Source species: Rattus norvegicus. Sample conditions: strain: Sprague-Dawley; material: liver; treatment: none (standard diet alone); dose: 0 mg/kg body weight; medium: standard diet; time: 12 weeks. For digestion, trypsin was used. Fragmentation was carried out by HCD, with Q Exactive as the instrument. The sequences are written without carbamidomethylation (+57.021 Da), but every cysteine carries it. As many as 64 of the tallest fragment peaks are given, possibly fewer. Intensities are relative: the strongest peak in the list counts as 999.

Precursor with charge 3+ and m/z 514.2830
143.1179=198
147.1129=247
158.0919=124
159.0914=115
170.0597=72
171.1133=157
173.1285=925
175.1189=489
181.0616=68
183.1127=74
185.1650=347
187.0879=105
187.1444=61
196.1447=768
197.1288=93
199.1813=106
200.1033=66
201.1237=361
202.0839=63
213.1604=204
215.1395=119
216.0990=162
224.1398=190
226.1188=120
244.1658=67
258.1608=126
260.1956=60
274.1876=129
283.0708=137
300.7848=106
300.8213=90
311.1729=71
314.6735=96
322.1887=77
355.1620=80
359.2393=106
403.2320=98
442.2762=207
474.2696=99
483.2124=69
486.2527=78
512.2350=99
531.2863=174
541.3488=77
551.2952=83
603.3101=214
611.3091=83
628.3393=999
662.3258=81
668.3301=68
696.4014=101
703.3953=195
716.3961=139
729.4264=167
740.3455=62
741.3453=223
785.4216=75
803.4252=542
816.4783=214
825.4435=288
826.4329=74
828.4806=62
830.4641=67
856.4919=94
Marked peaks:
y_1	175.1189
y_2	274.1876
y_3	403.2320
y_4	531.2863
y_5	628.3393
y_5^2	314.6735
b_2	213.1604
y_1-NH3	158.0919
y_5-NH3	611.3091
a_2	185.1650
internal PQE	355.1620
Likeliest peptide: VIQGSLDSLPQEVR - good
Elemental formula: C66H113N19O23
Intensity explained: 25%
Cleavages seen: 6 of 13
From protein: Phosphoenolpyruvate carboxykinase, cytosolic [GTP] (Pck1, P07379)
Protein positions: 15-28
Observed mass: 1539.827 Da
Stretches of unproven order: V1-I2, Q3-L9